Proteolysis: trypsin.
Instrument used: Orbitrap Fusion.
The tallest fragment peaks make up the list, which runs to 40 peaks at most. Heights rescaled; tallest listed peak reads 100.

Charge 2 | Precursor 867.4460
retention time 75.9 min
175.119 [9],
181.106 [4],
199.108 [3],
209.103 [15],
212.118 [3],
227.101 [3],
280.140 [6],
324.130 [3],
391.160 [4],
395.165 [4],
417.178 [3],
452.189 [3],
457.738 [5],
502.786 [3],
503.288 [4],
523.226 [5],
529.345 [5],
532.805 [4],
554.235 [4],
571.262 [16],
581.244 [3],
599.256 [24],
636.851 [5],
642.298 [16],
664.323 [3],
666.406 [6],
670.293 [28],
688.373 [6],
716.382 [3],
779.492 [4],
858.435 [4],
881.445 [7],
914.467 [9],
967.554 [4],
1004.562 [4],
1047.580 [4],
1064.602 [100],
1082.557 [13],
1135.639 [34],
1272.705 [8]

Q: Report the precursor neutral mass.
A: 1732.877 Da. Working: subtract the proton mass 1.00728 from the m/z, then multiply by 2.

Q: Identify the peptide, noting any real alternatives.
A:
* FGADAHAPGMLHGAILR (confidence 0.99)

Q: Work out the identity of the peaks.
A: 175.119: y1 | 209.103: internal AH | 280.140: internal AHA | 324.130: internal DAH | 391.160: b4 | 395.165: internal ADAH | 529.345: y5 | 532.805: y10^2+ | 571.262: a6 | 581.244: b6-18 | 599.256: b6 | 636.851: y12^2+ | 642.298: a7 | 666.406: y6 | 670.293: b7 | 779.492: y7 | 858.435: precursor-18^2+ | 967.554: y9 | 1047.580: y10-17 | 1064.602: y10 | 1135.639: y11 | 1272.705: y12

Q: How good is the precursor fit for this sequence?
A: From the calculated m/z, 867.4488, an error of -3.3 ppm follows.

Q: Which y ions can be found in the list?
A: y1, y5, y6, y7, y9, y10, y11 and y12.

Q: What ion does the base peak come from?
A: The identity of the m/z 1064.602 peak is y10: the last 10 residues (PGMLHGAILR), charge 1+.

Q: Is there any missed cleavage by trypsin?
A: None.